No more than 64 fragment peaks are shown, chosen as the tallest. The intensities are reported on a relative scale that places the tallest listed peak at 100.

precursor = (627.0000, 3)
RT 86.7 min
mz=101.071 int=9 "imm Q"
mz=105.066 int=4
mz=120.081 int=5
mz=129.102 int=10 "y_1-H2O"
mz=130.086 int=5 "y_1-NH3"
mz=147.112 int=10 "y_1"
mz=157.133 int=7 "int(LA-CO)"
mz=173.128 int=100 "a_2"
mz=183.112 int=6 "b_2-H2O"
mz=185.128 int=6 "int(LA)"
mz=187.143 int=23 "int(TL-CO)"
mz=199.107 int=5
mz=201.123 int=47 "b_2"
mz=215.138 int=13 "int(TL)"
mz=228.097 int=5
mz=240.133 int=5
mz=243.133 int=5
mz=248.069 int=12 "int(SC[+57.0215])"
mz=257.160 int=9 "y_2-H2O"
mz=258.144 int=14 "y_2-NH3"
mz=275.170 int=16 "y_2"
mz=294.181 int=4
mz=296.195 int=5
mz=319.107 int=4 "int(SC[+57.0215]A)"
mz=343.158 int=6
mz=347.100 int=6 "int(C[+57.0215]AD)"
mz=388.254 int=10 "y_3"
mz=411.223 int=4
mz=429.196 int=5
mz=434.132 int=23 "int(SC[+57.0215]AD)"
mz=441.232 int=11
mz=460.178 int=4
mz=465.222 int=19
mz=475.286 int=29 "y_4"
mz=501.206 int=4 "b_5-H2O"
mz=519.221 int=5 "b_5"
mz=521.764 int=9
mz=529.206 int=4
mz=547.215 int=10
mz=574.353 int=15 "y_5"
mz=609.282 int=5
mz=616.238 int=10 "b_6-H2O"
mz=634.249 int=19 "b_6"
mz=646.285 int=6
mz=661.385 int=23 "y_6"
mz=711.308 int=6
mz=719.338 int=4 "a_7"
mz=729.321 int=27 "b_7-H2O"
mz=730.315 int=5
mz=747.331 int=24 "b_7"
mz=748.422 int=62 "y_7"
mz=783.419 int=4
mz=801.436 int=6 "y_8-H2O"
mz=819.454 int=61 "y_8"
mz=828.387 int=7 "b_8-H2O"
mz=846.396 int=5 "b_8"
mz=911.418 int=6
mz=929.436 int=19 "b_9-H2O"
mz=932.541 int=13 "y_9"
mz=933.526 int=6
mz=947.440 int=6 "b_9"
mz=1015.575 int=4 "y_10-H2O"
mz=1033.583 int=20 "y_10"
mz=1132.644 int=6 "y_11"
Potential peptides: {"TVSC[+57.0215]ADIVTLASSVSIQK": "confident"}
Modifications: carbamidomethylation on C4
Elemental formula: C79H139N21O29S
Mass error: +0.7 ppm
Intensity explained: 83%
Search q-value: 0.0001
Source protein: Peroxidase (AXG93_2956s1350, A0A176WD29)
Location: 126-143
Neutral mass: 1877.978 Da
Order not shown by the fragments: T1-V2, S3-A5

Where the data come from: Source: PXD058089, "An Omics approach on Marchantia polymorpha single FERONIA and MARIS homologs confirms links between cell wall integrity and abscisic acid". Derived from Marchantia polymorpha. The sample: run type: fraction series; material: thallus with rhizoids; pooled conditions: Tak-1, Tak-2, Mpfer-1, Mpmri-1; extract: strong cation exchange fractionation; fraction: SCX fraction 5. Cleaved with trypsin. Instrument and fragmentation method: Q Exactive Plus, HCD.